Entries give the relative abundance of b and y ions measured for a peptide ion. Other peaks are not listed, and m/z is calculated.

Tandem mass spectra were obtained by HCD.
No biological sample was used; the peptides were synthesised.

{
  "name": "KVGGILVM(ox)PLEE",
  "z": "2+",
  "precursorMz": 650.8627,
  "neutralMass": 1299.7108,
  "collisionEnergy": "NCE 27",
  "msms": [[148.060,22.0,"y1"],[228.171,3.0,"b2"],[277.103,23.0,"y2"],[334.229,3.0,"b7++"],[342.214,2.0,"b4"],[390.187,4.0,"y3"],[407.746,57.0,"b8++"],[455.298,19.0,"b5"],[456.273,25.0,"b9++"],[487.240,86.0,"y4"],[512.815,13.0,"b10++"],[568.382,12.0,"b6"],[577.336,13.0,"b11++"],[634.275,20.0,"y5"],[667.450,38.0,"b7"],[733.344,1.0,"y6"],[814.486,100.0,"b8"],[846.428,3.0,"y7"],[911.538,2.0,"b9"],[1024.622,26.0,"b10"],[1153.665,9.0,"b11"]]
}

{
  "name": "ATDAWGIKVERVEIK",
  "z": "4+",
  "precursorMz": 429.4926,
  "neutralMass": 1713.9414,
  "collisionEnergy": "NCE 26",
  "msms": [[147.113,12.0,"y1"],[173.092,16.0,"b2"],[260.197,15.0,"y2"],[288.119,5.0,"b3"],[436.764,2.0,"y7++"],[452.938,24.0,"y11+++"],[476.617,29.0,"y12+++"],[500.811,9.0,"y8++"],[514.959,100.0,"y13+++"],[548.642,47.0,"y14+++"],[557.353,5.0,"y9++"],[585.864,58.0,"y10++"],[678.904,44.0,"y11++"],[714.422,23.0,"y12++"],[771.936,9.0,"y13++"],[872.520,1.0,"y7"]]
}

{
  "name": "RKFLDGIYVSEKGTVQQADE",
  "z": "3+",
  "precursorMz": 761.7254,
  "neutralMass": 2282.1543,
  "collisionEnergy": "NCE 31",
  "msms": [[148.060,75.0,"y1"],[263.087,100.0,"y2"],[334.124,18.0,"y3"],[462.183,15.0,"y4"],[497.279,40.0,"b8++"],[545.356,6.0,"b4"],[546.814,32.0,"b9++"],[590.242,6.0,"y5"],[590.330,5.0,"b10++"],[654.851,12.0,"b11++"],[718.898,12.0,"b12++"],[747.409,15.0,"b13++"],[797.933,25.0,"b14++"],[847.467,45.0,"b15++"],[911.497,63.0,"b16++"],[975.526,30.0,"b17++"],[993.552,31.0,"b8"],[1011.044,17.0,"b18++"],[1068.558,14.0,"b19++"],[1092.620,20.0,"b9"],[1104.517,3.0,"y10"],[1179.652,6.0,"b10"],[1191.549,13.0,"y11"],[1308.695,15.0,"b11"],[1436.790,5.0,"b12"]]
}

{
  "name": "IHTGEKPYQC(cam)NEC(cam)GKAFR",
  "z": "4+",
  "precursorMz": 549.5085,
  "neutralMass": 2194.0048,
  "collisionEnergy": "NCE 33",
  "msms": [[175.119,29.0,"y1"],[251.150,100.0,"b2"],[322.187,16.0,"y2"],[352.198,8.0,"b3"],[369.689,24.0,"y6++"],[393.224,49.0,"y3"],[434.211,10.0,"y7++"],[463.740,6.0,"b8++"],[491.232,9.0,"y8++"],[510.559,28.0,"y12+++"],[521.319,9.0,"y4"],[527.769,7.0,"b9++"],[538.262,7.0,"b5"],[553.257,21.0,"y13+++"],[571.247,25.0,"y9++"],[578.341,43.0,"y5"],[615.279,19.0,"y15+++"],[635.277,27.0,"y10++"],[648.961,67.0,"y16+++"],[694.648,6.0,"y17+++"],[716.808,35.0,"y11++"],[729.328,5.0,"b12++"],[738.372,42.0,"y6"],[765.335,97.0,"y12++"],[829.382,14.0,"y13++"],[867.414,16.0,"y7"],[981.457,15.0,"y8"],[1141.488,22.0,"y9"]]
}

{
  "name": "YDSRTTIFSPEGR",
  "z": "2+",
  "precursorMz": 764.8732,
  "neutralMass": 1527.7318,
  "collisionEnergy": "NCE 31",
  "msms": [[175.119,3.8,"y1"],[232.140,11.5,"y2"],[458.236,1.9,"y4"],[545.268,3.8,"y5"],[625.828,100.0,"y11++"],[692.336,5.8,"y6"],[805.420,3.8,"y7"],[906.468,3.8,"y8"],[1007.516,3.8,"y9"],[1071.510,1.9,"b9"],[1297.606,3.8,"b11"]]
}

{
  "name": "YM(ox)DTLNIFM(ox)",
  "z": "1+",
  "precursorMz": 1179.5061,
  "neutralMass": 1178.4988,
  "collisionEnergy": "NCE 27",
  "msms": [[166.053,13.0,"y1"],[311.106,20.0,"b2"],[313.122,57.0,"y2"],[426.133,22.0,"b3"],[527.181,31.0,"b4"],[540.249,27.0,"y4"],[640.265,32.0,"b5"],[754.308,65.0,"b6"],[867.392,100.0,"b7"],[1014.460,30.0,"b8"]]
}

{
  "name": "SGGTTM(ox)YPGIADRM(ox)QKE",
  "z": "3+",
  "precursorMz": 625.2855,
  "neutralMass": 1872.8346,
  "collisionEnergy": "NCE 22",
  "msms": [[145.061,20.0,"b2"],[202.082,20.0,"b3"],[303.130,40.0,"b4"],[354.179,6.7,"y5++"],[404.178,6.7,"b5"],[551.213,6.7,"b6"],[580.790,60.0,"y10++"],[662.322,66.7,"y11++"],[735.839,60.0,"y12++"],[786.363,100.0,"y13++"],[836.887,13.3,"y14++"],[865.398,20.0,"y15++"]]
}

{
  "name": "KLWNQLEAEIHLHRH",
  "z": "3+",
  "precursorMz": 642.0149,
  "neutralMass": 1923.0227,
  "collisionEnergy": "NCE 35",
  "msms": [[156.077,100.0,"y1"],[225.122,5.2,"y3++"],[242.186,19.0,"b2"],[281.664,15.5,"y4++"],[312.178,50.0,"y2"],[335.687,3.4,"b5++"],[350.194,41.4,"y5++"],[392.229,1.7,"b6++"],[406.736,19.0,"y6++"],[428.266,13.8,"b3"],[449.237,72.4,"y3"],[456.751,1.7,"b7++"],[471.257,3.4,"y7++"],[506.775,10.3,"y8++"],[562.321,96.5,"y4"],[571.297,8.6,"y9++"],[627.839,19.0,"y10++"],[670.367,10.3,"b5"],[681.862,5.2,"b11++"],[691.868,8.6,"y11++"],[699.380,63.8,"y5"],[748.889,20.7,"y12++"],[783.451,6.9,"b6"],[812.464,20.7,"y6"],[841.929,22.4,"y13++"],[884.984,3.4,"b14++"],[898.471,10.3,"y14++"],[912.494,8.6,"b7"],[941.506,12.1,"y7"],[983.531,6.9,"b8"],[1012.544,19.0,"y8"],[1112.573,12.1,"b9"],[1141.586,17.2,"y9"],[1225.658,8.6,"b10"],[1254.670,8.6,"y10"]]
}

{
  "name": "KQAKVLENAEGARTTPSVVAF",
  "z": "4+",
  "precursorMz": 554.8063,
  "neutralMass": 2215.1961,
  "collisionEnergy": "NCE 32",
  "msms": [[166.086,100.0,"y1"],[237.123,41.0,"y2"],[257.161,1.0,"b2"],[328.198,2.0,"b3"],[336.192,2.0,"y3"],[399.248,2.0,"b7++"],[456.293,3.0,"b4"],[491.788,2.0,"b9++"],[522.292,2.0,"y5"],[533.293,10.0,"b15+++"],[555.361,3.0,"b5"],[556.309,4.0,"b10++"],[565.644,1.0,"b16+++"],[594.655,40.0,"b17+++"],[627.678,4.0,"b18+++"],[653.344,2.0,"y13++"],[668.445,2.0,"b6"],[698.389,2.0,"b13++"],[748.913,1.0,"b14++"],[797.488,3.0,"b7"],[799.436,13.0,"b15++"],[891.479,65.0,"b17++"],[941.013,66.0,"b18++"],[982.568,1.0,"b9"],[990.547,6.0,"b19++"]]
}

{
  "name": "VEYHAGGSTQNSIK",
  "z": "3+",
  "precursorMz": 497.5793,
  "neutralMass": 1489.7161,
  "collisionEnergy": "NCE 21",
  "msms": [[147.113,4.0,"y1"],[229.118,28.0,"b2"],[295.169,2.0,"y5++"],[300.642,2.0,"b5++"],[329.153,2.0,"b6++"],[345.693,7.0,"y6++"],[347.229,2.0,"y3"],[357.664,2.0,"b7++"],[389.209,2.0,"y7++"],[392.182,2.0,"b3"],[401.180,3.0,"b8++"],[451.704,3.0,"b9++"],[461.272,10.0,"y4"],[481.749,2.0,"y10++"],[515.733,2.0,"b10++"],[529.241,3.0,"b4"],[550.278,5.0,"y11++"],[572.755,1.0,"b11++"],[589.330,14.0,"y5"],[600.278,1.0,"b5"],[616.271,3.0,"b12++"],[631.810,100.0,"y12++"],[690.378,6.0,"y6"],[696.331,78.0,"y13++"],[714.321,4.0,"b7"],[777.410,2.0,"y7"],[801.353,4.0,"b8"],[834.432,3.0,"y8"],[891.453,5.0,"y9"],[962.490,5.0,"y10"]]
}

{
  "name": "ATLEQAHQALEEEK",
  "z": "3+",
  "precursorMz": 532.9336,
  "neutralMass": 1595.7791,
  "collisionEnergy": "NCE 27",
  "msms": [[147.113,2.0,"y1"],[173.092,16.0,"b2"],[276.155,5.0,"y2"],[405.198,2.0,"y3"],[492.243,5.0,"y8++"],[527.762,6.0,"y9++"],[532.280,5.0,"b10++"],[534.241,3.0,"y4"],[591.791,15.0,"y10++"],[656.312,49.0,"y11++"],[712.854,100.0,"y12++"],[718.362,4.0,"y6"],[763.378,17.0,"y13++"],[846.420,4.0,"y7"],[983.479,4.0,"y8"],[1054.516,2.0,"y9"]]
}

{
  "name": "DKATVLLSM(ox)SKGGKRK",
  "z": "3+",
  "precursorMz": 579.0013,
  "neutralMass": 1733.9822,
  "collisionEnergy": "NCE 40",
  "msms": [[147.113,91.2,"y1"],[244.129,63.2,"b2"],[258.145,20.6,"b5++"],[303.214,14.7,"y2"],[315.166,63.2,"b3"],[337.227,11.8,"y6++"],[416.214,16.2,"b4"],[488.330,14.7,"y4"],[497.777,30.9,"y9++"],[545.352,100.0,"y5"],[554.319,38.2,"y10++"],[610.861,51.5,"y11++"],[660.395,27.9,"y12++"],[673.447,29.4,"y6"],[710.919,30.9,"y13++"],[746.437,32.3,"y14++"],[760.479,61.8,"y7"],[994.546,45.6,"y9"],[1107.630,22.1,"y10"]]
}

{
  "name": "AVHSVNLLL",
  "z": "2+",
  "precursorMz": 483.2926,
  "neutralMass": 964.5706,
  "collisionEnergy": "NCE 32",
  "msms": [[132.102,25.0,"y1"],[245.186,12.0,"y2"],[304.661,6.0,"b6++"],[308.172,15.0,"b3"],[361.203,4.0,"b7++"],[395.204,11.0,"b4"],[494.272,12.0,"b5"],[608.315,93.0,"b6"],[721.399,100.0,"b7"],[834.483,5.0,"b8"]]
}